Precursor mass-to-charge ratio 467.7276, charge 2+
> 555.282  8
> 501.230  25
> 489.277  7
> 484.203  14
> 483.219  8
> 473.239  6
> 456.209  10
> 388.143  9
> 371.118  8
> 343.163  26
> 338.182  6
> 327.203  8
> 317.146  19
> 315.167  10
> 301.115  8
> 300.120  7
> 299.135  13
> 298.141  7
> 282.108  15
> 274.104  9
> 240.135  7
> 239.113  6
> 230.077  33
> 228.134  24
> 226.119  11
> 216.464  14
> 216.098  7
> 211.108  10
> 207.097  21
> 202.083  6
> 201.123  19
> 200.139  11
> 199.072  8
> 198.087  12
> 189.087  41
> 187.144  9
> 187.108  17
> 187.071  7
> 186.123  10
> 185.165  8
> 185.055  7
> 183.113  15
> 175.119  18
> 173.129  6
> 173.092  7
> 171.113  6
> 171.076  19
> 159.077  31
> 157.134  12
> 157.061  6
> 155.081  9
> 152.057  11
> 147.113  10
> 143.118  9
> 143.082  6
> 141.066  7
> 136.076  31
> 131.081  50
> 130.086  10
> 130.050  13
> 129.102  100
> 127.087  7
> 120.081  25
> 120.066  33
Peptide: SADNLVQST
Certainty: 99%
Modified residues: none; Elemental formula: C37H63N11O17; Share of listed intensity explained: 35%; Bond coverage: 6 of 8; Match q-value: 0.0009; Cleavage: one end was not made by the enzyme; Order not fixed by the main ion series: S1-A2, V6-Q7
Peak labels:
> 555.282  8 "?"
> 501.230  25 "b5+"
> 489.277  7 "?"
> 484.203  14 "b5-NH3+"
> 483.219  8 "b5-H2O+"
> 473.239  6 "a5+"
> 456.209  10 "?"
> 388.143  9 "b4+"
> 371.118  8 "b4-NH3+"
> 343.163  26 "int DNL"
> 338.182  6 "?"
> 327.203  8 "int NLV"
> 317.146  19 "y3-H2O+"
> 315.167  10 "int VQS"
> 301.115  8 "int ADN"
> 300.120  7 "?"
> 299.135  13 "?"
> 298.141  7 "?"
> 282.108  15 "?"
> 274.104  9 "b3+"
> 240.135  7 "?"
> 239.113  6 "?"
> 230.077  33 "?"
> 228.134  24 "?"
> 226.119  11 "?"
> 216.464  14 "?"
> 216.098  7 "?"
> 211.108  10 "?"
> 207.097  21 "y2+"
> 202.083  6 "?"
> 201.123  19 "?"
> 200.139  11 "?"
> 199.072  8 "?"
> 198.087  12 "?"
> 189.087  41 "y2-H2O+"
> 187.144  9 "?"
> 187.108  17 "?"
> 187.071  7 "?"
> 186.123  10 "?"
> 185.165  8 "?"
> 185.055  7 "?"
> 183.113  15 "?"
> 175.119  18 "?"
> 173.129  6 "?"
> 173.092  7 "?"
> 171.113  6 "?"
> 171.076  19 "?"
> 159.077  31 "b2+"
> 157.134  12 "?"
> 157.061  6 "?"
> 155.081  9 "?"
> 152.057  11 "?"
> 147.113  10 "?"
> 143.118  9 "?"
> 143.082  6 "?"
> 141.066  7 "b2-H2O+"
> 136.076  31 "?"
> 131.081  50 "a2+"
> 130.086  10 "?"
> 130.050  13 "?"
> 129.102  100 "?"
> 127.087  7 "?"
> 120.081  25 "?"
> 120.066  33 "y1+"

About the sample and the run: Recorded for this sample: organism: Alternaria alternata; material: resting conidia. Proteolytic enzyme: trypsin. Spectra from Q Exactive.